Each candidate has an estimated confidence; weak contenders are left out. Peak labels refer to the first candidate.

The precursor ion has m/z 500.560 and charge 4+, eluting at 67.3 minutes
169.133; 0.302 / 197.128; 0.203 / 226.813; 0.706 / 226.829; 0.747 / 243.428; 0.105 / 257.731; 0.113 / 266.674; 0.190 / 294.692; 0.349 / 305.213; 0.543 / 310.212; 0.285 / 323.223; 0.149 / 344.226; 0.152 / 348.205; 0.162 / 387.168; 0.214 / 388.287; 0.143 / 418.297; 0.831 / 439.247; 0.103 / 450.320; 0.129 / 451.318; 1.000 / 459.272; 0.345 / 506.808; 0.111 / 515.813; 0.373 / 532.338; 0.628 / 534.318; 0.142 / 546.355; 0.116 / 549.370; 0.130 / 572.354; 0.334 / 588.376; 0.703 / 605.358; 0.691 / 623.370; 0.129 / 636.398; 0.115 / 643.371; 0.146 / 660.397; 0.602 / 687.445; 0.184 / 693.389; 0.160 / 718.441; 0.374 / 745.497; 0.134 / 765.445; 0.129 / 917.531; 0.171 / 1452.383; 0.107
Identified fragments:
y1+: 451.318
y2+: 588.376
y2++: 294.692
y3+: 687.445
y3++: 344.226
y5+: 917.531
y5++: 459.272
y6++: 515.813
y7++: 572.354
b1+: 418.297
b2+: 532.338
b3+: 660.397
y6-H2O++: 506.808
b3-NH3+: 643.371
int(PV-CO): 169.133
int(PV): 197.128
int(PVI): 310.212
whole tag: 305.213
First choice: (+304.21)-LNQPVIITEVHK(+304.21)
Confidence: very high, 99%
Modified residues: a TMTpro tag on the N-terminus and a TMTpro tag on K12; Monoisotopic mass: 1998.2123 Da; Cleavages seen: 9 of 11; Source protein: Uncharacterized protein (Bd2496, Q6MKB0); Species: Bdellovibrio bacteriovorus

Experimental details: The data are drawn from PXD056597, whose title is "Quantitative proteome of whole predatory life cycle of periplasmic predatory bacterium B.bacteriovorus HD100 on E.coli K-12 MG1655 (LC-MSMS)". Sample source (organism): Bdellovibrio bacteriovorus HD100. Sample conditions: strain: HD100 and K-12 MG1655; material: cell pellet; genotype: wild type; medium: Ca/HEPES buffer. Protease: trypsin. Spectra from Orbitrap Fusion Lumos.